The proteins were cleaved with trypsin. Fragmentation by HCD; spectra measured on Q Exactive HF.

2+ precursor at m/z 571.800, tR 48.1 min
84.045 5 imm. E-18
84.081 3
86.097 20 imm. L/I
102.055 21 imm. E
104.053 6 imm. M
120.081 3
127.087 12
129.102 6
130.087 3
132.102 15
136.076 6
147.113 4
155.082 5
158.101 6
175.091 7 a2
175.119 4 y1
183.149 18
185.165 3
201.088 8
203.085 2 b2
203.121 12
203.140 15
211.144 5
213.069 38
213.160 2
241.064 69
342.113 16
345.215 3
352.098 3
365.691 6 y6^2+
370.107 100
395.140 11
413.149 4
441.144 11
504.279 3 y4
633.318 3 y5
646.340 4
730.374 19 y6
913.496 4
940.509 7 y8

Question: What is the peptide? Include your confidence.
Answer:
* AMPLPEEVTR (confidence 99%)

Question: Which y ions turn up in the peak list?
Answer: y1, y4, y5, y6 and y8.

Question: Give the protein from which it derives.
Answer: Tr-type G domain-containing protein (EFL1, A0ABI7XSQ3), residues 840 to 849.